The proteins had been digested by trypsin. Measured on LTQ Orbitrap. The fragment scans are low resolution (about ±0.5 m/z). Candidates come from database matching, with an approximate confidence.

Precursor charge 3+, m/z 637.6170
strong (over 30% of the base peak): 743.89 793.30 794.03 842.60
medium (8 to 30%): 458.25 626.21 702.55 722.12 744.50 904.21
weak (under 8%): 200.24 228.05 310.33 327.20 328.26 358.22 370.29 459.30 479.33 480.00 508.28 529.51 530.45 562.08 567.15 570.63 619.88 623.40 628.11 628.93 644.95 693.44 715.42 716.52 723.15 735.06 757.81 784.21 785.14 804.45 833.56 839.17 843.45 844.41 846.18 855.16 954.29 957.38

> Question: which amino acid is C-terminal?
Arginine, R.

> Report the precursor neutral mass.
By the relation M = (m/z − 1.00728) × 3, M is 1909.829 Da.

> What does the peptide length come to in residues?
It contains 16 residues.

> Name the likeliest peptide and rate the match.
NLVT(+79.97)DSEDLEEKPGER, probability 0.90; else NLVTDS(+79.97)EDLEEKPGER, probability 0.10
The peaks do not settle the modification site.

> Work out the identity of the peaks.
a2+ at 200.24 | b2+ at 228.05 | b3+ at 327.20 | y4+ at 458.25 | y4+ iso1 at 459.30 | y8++ at 479.33 | y14+++ at 562.08 | b5+ at 623.40 | y11++ at 644.95 | y12++ at 702.55 | y6+ at 715.42 | y6+ iso1 at 716.52 | y13-H3PO4++ at 743.89 | y13++ at 793.30 | b14++ at 804.45 | y14-H2O++ at 833.56 | y14++ at 842.60